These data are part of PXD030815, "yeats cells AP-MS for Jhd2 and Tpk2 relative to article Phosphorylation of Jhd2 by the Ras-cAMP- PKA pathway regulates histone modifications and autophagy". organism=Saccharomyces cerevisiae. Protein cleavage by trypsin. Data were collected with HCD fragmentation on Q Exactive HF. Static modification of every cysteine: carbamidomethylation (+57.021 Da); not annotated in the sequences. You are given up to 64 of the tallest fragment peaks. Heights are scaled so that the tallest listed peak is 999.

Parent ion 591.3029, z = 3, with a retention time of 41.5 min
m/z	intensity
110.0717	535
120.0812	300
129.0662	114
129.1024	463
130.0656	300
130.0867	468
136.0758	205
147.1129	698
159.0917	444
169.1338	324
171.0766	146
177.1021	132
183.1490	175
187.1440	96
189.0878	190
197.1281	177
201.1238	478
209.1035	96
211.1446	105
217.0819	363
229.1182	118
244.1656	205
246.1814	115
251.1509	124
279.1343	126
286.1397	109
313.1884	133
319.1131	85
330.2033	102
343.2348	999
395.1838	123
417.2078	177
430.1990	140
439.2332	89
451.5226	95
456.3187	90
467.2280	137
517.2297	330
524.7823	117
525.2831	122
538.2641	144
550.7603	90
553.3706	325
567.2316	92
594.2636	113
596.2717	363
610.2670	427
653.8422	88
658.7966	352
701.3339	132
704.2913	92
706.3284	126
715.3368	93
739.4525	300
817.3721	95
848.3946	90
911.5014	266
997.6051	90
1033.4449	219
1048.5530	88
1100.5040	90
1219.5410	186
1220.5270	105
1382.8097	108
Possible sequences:
1. TDLHAWHGDWPLPVK, 0.99
Mods: none
Chemical formula: C84H118N22O21
Theoretical neutral mass: 1770.8842 Da
Precursor error: +1.5 ppm
Intensity explained: 70%
Bonds covered: 11 of 14
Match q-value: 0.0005
Fragment annotation: 110.0717 [imm(H)]; 129.1024 [y1-H2O]; 130.0867 [y1-NH3]; 147.1129 [y1]; 159.0917 [imm(W)]; 169.1338 [int PV-CO]; 183.1490 [int PL-CO]; 189.0878 [a2]; 197.1281 [int PV]; 201.1238 [int DL-CO]; 209.1035 [int HA]; 211.1446 [int PL]; 217.0819 [b2]; 229.1182 [int DL]; 246.1814 [y2]; 251.1509 [int LH]; 343.2348 [y3]; 395.1838 [int HAW]; 439.2332 [a4]; 456.3187 [y4]; 467.2280 [b4]; 517.2297 [b9²⁺]; 524.7823 [y9²⁺]; 525.2831 [y9²⁺ 13C]; 538.2641 [b5]; 553.3706 [y5]; 610.2670 [b10²⁺]; 658.7966 [b11²⁺]; 706.3284 [b6-H2O]; 715.3368 [b12²⁺]; 739.4525 [y6]; 911.5014 [y8]; 1033.4449 [b9]; 1048.5530 [y9]; 1219.5410 [b10]